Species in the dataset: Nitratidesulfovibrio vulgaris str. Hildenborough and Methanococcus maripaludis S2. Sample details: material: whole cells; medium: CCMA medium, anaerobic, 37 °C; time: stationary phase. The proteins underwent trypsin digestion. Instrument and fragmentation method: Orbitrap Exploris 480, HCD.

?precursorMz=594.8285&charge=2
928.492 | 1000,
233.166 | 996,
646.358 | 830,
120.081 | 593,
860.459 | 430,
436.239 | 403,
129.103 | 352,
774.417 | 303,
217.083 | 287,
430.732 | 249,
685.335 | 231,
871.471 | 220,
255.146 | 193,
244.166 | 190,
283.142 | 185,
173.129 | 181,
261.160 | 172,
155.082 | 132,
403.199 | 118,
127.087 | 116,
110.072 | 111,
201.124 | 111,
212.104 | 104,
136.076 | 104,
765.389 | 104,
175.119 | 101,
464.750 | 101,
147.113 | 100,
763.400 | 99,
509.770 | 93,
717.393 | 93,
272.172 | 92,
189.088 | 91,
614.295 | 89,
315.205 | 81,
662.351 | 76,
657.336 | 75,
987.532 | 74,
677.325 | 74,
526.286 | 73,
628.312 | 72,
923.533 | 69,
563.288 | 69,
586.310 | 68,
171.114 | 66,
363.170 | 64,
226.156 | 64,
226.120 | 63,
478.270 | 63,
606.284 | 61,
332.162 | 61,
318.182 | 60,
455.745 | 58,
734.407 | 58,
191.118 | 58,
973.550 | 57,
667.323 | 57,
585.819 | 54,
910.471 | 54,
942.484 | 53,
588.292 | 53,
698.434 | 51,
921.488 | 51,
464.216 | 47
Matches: {"FIGPGAPAYAPK": "high, 99%"}
PTMs: none
Formula: C58H85N13O14
Backbone bonds with an ion: 9 of 11
From protein: PHP domain protein (DVU_0655, Q72EC3)
Residues: 158-169
Taxon: Nitratidesulfovibrio vulgaris
Measured neutral mass: 1187.642 Da
Residues the ladder does not order: F1-I2, P7-A8
Explained peaks: y10 928.49, a2 233.17, y6 646.36, F immonium 120.08, y9++ 436.24, y1-H2O 129.10, y8 774.42, y9 871.47, y2 244.17, internal GPGA 283.14, b2 261.16, internal GP 155.08, internal APAY 403.20, internal GP-CO 127.09, internal GPG 212.10, Y immonium 136.08, y10++ 464.75, y1 147.11, y7 717.39, y3 315.21, parent-NH3++ 586.31, internal IG 171.11, y2-H2O 226.16, internal PGA 226.12, y4 478.27, internal PAY 332.16, b3 318.18, parent-H2O++ 585.82